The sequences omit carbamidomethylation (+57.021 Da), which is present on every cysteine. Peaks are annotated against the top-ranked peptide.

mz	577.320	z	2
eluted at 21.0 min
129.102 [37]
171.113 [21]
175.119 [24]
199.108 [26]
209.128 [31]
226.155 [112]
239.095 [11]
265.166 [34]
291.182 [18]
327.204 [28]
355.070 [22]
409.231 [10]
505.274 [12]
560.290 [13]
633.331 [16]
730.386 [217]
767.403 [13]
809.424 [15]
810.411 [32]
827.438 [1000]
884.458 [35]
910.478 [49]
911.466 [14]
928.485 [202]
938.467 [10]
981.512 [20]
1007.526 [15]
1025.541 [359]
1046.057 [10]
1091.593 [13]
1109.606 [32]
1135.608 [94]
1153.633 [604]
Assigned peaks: PT-28 internal at 171.113 | y1 at 175.119 | PT internal at 199.108 | b2-17 at 209.128 | b2 at 226.155 | b3 at 327.204 | y4 at 505.274 | y5 at 633.331 | y6 at 730.386 | y7-18 at 809.424 | y7-17 at 810.411 | y7 at 827.438 | y8-18 at 910.478 | y8-17 at 911.466 | y8 at 928.485 | y9-18 at 1007.526 | y9 at 1025.541 | prec at 1153.633
ID: KPTPPQTTQR (confidence 99%)
Mods: none
Molecular formula: C49H84N16O16
Share of listed intensity explained: 88%
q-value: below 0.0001
Source protein: Uncharacterized protein (g.10609, A0A1B6EM63)
Protein positions: 15-24
Precursor neutral mass: 1152.625 Da
Order not fixed by the main ion series: T7-Q9

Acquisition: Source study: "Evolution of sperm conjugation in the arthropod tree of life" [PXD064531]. Sample conditions: organism: Cuerna striata; material: spermatostyles (pooled from several males); extract: SDS-PAGE gel slice, in-gel tryptic digest; fraction: gel slice 2. Protease for the digest: trypsin. The measurements were made on Orbitrap Fusion Lumos.